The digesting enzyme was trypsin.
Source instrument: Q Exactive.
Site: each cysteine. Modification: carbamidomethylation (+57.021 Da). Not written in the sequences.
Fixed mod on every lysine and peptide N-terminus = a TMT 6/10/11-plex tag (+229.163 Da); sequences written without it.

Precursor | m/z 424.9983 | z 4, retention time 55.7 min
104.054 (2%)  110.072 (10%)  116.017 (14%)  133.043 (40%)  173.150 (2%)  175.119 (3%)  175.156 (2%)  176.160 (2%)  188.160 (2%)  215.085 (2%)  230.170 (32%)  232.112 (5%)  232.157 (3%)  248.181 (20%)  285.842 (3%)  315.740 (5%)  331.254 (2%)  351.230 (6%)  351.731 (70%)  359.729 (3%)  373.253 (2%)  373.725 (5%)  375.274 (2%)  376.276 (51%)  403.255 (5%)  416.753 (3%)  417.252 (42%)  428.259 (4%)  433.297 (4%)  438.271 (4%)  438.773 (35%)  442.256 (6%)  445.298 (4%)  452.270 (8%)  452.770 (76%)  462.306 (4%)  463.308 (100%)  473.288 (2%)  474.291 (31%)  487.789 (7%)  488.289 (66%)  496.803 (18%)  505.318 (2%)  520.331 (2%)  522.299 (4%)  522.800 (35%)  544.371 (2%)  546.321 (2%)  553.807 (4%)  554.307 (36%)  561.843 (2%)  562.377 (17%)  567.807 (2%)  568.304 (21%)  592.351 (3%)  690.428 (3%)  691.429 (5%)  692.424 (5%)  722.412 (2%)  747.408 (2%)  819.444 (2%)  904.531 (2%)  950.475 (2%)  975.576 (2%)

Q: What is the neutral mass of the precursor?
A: A neutral mass of 1695.964 Da follows from (m/z − 1.00728) × 4.

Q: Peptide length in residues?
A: The peptide is 9 residues long.

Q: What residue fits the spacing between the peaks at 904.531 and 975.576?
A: Between the peaks lies a gap of 71.045, matching alanine (A), for which the residue mass is 71.037.

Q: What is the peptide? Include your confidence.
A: KDMAACVSK
Probability correct: 99%

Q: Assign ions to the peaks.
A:
imm(M)	104.054
imm(C(cam))	133.043
tag ion	230.170
y2++	232.157
b2++	351.731
y1	376.276
b3++	417.252
y2-H2O	445.298
b4++	452.770
y2	463.308
b5++	488.289
y3-H2O	544.371
y3	562.377
b6++	568.304
y4	722.412
b4	904.531
b5	975.576

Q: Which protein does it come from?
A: Serotransferrin (TF, A0ABI7XZV6), residues 620 to 628.

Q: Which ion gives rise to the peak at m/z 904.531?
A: The m/z 904.531 peak is b4, meaning the first 4 residues (KDMA), charge 1+.